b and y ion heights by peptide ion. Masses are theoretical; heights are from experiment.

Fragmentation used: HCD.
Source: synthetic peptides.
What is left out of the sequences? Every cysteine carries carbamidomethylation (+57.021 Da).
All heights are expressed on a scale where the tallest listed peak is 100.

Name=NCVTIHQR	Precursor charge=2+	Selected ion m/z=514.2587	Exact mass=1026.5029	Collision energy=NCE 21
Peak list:
175.1190 <9.0%> [y1]
275.0808 <77.0%> [b2]
303.1775 <20.0%> [y2]
374.1493 <34.0%> [b3]
377.2219 <10.0%> [y6²⁺]
440.2365 <38.0%> [y3]
457.2373 <31.0%> [y7²⁺]
475.1969 <14.0%> [b4]
553.3205 <20.0%> [y4]
654.3682 <100.0%> [y5]
725.3399 <14.0%> [b6]
753.4366 <89.0%> [y6]
853.3985 <9.0%> [b7]

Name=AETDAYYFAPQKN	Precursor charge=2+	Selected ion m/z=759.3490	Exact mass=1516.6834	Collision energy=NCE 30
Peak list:
133.0608 <14.0%> [y1]
201.0870 <37.0%> [b2]
261.1557 <34.0%> [y2]
302.1347 <10.0%> [b3]
389.2143 <5.0%> [y3]
417.1616 <12.0%> [b4]
486.2671 <100.0%> [y4]
488.1987 <10.0%> [b5]
557.3042 <36.0%> [y5]
651.2620 <9.0%> [b6]
704.3726 <22.0%> [y6]
867.4359 <41.0%> [y7]
961.3938 <4.0%> [b8]
1030.4993 <32.0%> [y8]
1101.5364 <9.0%> [y9]
1216.5634 <14.0%> [y10]
1317.6110 <11.0%> [y11]

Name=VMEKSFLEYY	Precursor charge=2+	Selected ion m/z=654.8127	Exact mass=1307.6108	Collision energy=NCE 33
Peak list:
182.0812 <100.0%> [y1]
231.1162 <17.0%> [b2]
345.1445 <89.0%> [y2]
360.1588 <10.0%> [b3]
488.2537 <7.0%> [b4]
575.2858 <9.0%> [b5]
722.3542 <11.0%> [b6]
835.4382 <26.0%> [b7]
949.4666 <5.0%> [y7]
964.4808 <51.0%> [b8]
1078.5092 <11.0%> [y8]
1127.5442 <6.0%> [b9]
1209.5497 <5.0%> [y9]

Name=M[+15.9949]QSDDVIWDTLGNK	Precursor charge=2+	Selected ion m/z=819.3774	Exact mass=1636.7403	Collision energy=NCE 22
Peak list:
276.1013 <72.7%> [b2]
318.1772 <36.4%> [y3]
363.1333 <18.2%> [b3]
431.2613 <9.1%> [y4]
478.1602 <18.2%> [b4]
532.3090 <18.2%> [y5]
593.1872 <18.2%> [b5]
647.3359 <45.5%> [y6]
692.2556 <36.4%> [b6]
805.3397 <45.5%> [b7]
833.4152 <100.0%> [y7]
946.4993 <63.6%> [y8]
991.4189 <9.1%> [b8]
1045.5676 <18.2%> [y9]
1160.5946 <9.1%> [y10]
1275.6216 <18.2%> [y11]
1362.6536 <54.5%> [y12]

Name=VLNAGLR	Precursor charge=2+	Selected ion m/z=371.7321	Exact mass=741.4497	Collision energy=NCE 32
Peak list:
175.1190 <16.0%> [y1]
213.1598 <9.0%> [b2]
288.2030 <1.0%> [y2]
327.2027 <2.0%> [b3]
345.2245 <9.0%> [y3]
416.2616 <18.0%> [y4]
530.3045 <100.0%> [y5]
643.3886 <31.0%> [y6]

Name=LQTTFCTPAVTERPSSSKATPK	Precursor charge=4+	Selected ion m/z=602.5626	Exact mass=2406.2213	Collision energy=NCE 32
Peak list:
147.1128 <5.0%> [y1]
242.1499 <19.0%> [b2]
244.1656 <20.0%> [y2]
343.1976 <3.0%> [b3]
345.2133 <4.0%> [y3]
416.2504 <2.0%> [y4]
444.2453 <2.0%> [b4]
519.2861 <26.0%> [y15³⁺]
552.9687 <3.0%> [y16³⁺]
591.3137 <4.0%> [b5]
594.3226 <4.0%> [y11²⁺]
606.3123 <2.0%> [y17³⁺]
644.8464 <18.0%> [y12²⁺]
655.3350 <1.0%> [y18³⁺]
688.3457 <2.0%> [b19³⁺]
694.3806 <26.0%> [y13²⁺]
729.8992 <25.0%> [y14²⁺]
751.3444 <2.0%> [b6]
754.3792 <1.0%> [b21³⁺]
778.4255 <100.0%> [y15²⁺]
828.9494 <24.0%> [y16²⁺]
852.3920 <3.0%> [b7]
902.4942 <3.0%> [y9]
908.9647 <21.0%> [y17²⁺]
982.4990 <12.0%> [y18²⁺]

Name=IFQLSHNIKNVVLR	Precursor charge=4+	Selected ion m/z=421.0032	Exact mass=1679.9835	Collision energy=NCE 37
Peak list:
175.1190 <61.0%> [y1]
261.1598 <11.0%> [b2]
288.2030 <30.0%> [y2]
387.2714 <55.0%> [y3]
486.3398 <46.0%> [y4]
546.8354 <30.0%> [y9²⁺]
590.3515 <17.0%> [y10²⁺]
600.3828 <100.0%> [y5]
646.8935 <13.0%> [y11²⁺]
728.4777 <70.0%> [y6]
841.5618 <36.0%> [y7]
955.6047 <68.0%> [y8]
1092.6637 <3.0%> [y9]

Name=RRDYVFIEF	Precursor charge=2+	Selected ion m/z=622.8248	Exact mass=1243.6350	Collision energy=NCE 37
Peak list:
166.0863 <37.0%> [y1]
295.1288 <5.0%> [y2]
296.1535 <22.0%> [b4²⁺]
313.2095 <9.0%> [b2]
345.6877 <27.0%> [b5²⁺]
419.2219 <100.0%> [b6²⁺]
428.2365 <11.0%> [b3]
475.7640 <32.0%> [b7²⁺]
540.2853 <57.0%> [b8²⁺]
591.2997 <3.0%> [b4]
690.3682 <12.0%> [b5]
837.4366 <29.0%> [b6]
950.5207 <4.0%> [b7]